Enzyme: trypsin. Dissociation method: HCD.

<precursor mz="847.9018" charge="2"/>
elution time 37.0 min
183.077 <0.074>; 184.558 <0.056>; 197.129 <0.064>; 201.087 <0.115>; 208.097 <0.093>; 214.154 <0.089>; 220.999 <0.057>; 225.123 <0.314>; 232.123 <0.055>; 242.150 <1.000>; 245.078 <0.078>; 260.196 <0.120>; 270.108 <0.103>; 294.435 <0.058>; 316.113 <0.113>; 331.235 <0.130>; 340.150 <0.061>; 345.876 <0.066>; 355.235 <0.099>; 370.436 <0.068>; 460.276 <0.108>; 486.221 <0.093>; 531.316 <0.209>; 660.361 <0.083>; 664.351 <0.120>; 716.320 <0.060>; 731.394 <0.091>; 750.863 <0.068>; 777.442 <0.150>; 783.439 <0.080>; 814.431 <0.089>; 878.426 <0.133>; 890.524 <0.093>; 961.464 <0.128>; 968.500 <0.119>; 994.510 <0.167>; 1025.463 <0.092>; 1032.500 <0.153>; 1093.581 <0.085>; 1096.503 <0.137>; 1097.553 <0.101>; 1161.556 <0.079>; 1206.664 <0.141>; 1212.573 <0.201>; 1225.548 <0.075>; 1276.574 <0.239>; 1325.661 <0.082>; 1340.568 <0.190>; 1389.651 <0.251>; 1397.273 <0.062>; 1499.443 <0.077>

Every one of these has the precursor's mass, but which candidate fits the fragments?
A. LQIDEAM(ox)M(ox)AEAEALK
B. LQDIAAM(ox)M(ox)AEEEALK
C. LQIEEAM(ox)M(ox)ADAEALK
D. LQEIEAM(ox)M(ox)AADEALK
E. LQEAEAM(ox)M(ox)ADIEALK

Result: A, LQIDEAM(ox)M(ox)AEAEALK.

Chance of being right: 99%
Peak annotations: 183.077 = EA-H2O internal, 201.087 = EA internal, 214.154 = a2, 225.123 = b2-NH3, 242.150 = b2, 245.078 = DE internal, 260.196 = y2, 316.113 = DEA internal, 331.235 = y3, 355.235 = b3, 460.276 = y4, 486.221 = QIDE internal, 531.316 = y5, 660.361 = y6, 731.394 = y7, 814.431 = y8-CH4SO, 878.426 = y8, 961.464 = y9-CH4SO, 1025.463 = y9, 1032.500 = y10-CH4SO, 1096.503 = y10, 1225.548 = y11, 1276.574 = y12-CH4SO, 1340.568 = y12, 1389.651 = y13-CH4SO